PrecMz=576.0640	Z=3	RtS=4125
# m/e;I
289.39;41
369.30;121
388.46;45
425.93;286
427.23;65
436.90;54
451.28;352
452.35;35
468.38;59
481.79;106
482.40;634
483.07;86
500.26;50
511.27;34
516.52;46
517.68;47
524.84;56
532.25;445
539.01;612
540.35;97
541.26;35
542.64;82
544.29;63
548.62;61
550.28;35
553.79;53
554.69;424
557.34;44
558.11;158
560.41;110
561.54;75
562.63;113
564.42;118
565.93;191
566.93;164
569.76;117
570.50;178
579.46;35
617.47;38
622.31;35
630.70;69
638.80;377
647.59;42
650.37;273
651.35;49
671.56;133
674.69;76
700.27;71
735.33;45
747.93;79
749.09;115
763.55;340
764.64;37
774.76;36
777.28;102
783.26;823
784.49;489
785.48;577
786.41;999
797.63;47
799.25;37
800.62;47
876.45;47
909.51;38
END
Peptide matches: {"(tmtpro)-K(tmtpro)LILAQK(tmtpro)": "99%"}
Modifications: a TMTpro tag on the N-terminus, a TMTpro tag on K1 and a TMTpro tag on K7
Monoisotopic mass: 1725.1698 Da
Mass error: +0.2 ppm
Bond coverage: 6 of 6
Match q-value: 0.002
Ion assignments: 451.28 [y1+]; 579.46 [y2+]; 650.37 [y3+]; 763.55 [y4+]; 876.45 [y5+]; 369.30 [b1++]; 425.93 [b2++]; 482.40 [b3++]; 539.01 [b4++]; 638.80 [b6++]; 452.35 [y1+ isotope]; 651.35 [y3+ isotope]; 764.64 [y4+ isotope]

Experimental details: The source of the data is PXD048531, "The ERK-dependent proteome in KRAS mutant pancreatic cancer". Species: Homo sapiens. Sample conditions: material: cultured cells; health: pancreatic ductal adenocarcinoma (KRAS mutant); extract: total peptides (global proteome); multiplexed conditions: SCH772984 1 uM vs vehicle (DMSO), 1 h and 24 h; fraction: 16. Proteins were subjected to digestion with trypsin. Acquisition: CID on Orbitrap Fusion Lumos. The fragment scans are low resolution (about ±0.5 m/z).